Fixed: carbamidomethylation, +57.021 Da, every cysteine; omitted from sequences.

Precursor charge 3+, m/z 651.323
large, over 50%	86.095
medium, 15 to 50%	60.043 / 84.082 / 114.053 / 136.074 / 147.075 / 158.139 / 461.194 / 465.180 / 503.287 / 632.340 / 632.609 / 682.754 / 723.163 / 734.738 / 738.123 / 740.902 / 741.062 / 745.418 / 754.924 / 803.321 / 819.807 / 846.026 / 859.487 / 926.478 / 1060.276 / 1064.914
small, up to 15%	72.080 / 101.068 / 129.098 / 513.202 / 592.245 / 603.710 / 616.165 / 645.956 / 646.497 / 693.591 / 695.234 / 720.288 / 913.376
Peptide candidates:
#1 YSMDLYASYIIESLRQ (0.90)
Calculated monoisotopic mass: 1950.9397 Da
Intensity explained: 37%
Cleavages seen: 4 of 15
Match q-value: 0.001
Protein: inorganic diphosphatase (L484_026756, W9SD68)
Measured neutral mass: 1950.947 Da
Fragment matches:
86.095 immonium L/I
745.418 y(6)
503.287 y(4)
136.074 immonium Y
632.340 y(5)
147.075 y(1)
913.376 b(8)-H2O
592.245 b(5)-H2O

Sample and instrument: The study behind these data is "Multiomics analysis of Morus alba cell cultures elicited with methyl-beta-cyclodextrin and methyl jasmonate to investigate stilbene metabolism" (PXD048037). organism=Morus alba. The sample: material: suspension culture cells; extract: total protein, phenol extraction, tryptic digest; time: 72 h. Digest: trypsin. The mass spectrometer used was 6550 iFunnel Q-TOF LC/MS, with CID as the fragmentation method.